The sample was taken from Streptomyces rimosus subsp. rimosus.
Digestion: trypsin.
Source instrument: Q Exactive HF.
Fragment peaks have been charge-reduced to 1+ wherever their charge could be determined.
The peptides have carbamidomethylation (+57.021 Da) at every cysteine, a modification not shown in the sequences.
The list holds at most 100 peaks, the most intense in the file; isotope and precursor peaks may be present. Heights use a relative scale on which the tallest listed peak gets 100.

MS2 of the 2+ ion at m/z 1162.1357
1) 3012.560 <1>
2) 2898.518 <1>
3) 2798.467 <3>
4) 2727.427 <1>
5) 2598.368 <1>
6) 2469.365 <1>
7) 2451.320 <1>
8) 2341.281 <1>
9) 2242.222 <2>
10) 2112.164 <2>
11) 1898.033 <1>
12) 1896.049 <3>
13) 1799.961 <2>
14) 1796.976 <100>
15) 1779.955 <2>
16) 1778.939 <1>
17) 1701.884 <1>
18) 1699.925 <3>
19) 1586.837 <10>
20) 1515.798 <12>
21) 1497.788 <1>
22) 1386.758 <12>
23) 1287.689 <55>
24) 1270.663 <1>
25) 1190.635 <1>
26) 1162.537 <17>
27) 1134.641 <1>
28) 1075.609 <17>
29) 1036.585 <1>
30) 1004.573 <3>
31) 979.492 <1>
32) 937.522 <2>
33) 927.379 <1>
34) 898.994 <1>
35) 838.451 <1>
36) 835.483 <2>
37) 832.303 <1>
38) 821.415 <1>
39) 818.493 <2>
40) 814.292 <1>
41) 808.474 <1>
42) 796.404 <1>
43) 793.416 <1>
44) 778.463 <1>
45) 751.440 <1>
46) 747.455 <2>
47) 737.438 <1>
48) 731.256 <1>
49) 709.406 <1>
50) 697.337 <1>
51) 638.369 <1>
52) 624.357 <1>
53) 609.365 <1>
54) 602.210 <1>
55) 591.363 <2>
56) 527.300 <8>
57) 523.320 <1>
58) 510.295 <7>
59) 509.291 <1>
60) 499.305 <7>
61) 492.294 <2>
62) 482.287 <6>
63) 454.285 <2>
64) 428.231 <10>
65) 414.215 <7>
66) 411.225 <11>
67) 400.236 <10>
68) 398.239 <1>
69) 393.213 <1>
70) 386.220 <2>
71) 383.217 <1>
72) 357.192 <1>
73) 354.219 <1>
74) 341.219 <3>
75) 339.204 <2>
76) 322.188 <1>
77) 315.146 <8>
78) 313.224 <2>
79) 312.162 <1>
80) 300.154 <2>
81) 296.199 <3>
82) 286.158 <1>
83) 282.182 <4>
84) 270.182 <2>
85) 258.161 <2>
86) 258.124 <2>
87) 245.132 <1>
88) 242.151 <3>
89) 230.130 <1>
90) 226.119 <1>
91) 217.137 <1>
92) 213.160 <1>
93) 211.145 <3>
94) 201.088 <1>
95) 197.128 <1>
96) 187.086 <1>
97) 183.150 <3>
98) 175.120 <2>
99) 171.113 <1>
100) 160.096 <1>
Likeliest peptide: LGAWVPLAEVPDAWAGVVGIFR
Confidence in the match: firm
Next best: none
PTMs: none
Precursor error: +1.9 ppm
Explained intensity: 80%
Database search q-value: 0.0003
Organism: Streptomyces rimosus
Observed mass: 2322.257 Da
Interpreted peaks:
175.12: y1
322.19: y2
492.29: y4
591.36: y5
747.46: y7
818.49: y8
1004.57: y9
1075.61: y10
1190.64: y11
1287.69: y12
1386.76: y13
1515.80: y14
1586.84: y15
1699.93: y16
1796.98: y17
898.99: y17 2+
1896.05: y18
171.11: b2
242.15: b3
428.23: b4
527.30: b5
624.36: b6
737.44: b7
808.47: b8
937.52: b9
1036.59: b10
1270.66: y12-NH3
1497.79: y14-H2O
1779.96: y17-NH3
509.29: b5-H2O
400.24: a4
499.31: a5
183.15: int PL-CO
197.13: int VP
201.09: int AE
211.15: int PL
230.13: int AW-CO
258.12: int AW
258.16: int WV-CO
270.18: int VGI
282.18: int PLA
286.16: int WV
300.15: int AEV
315.15: int GAW
357.19: int AWV
411.23: int PLAE
414.22: int GAWV
510.30: int PLAEV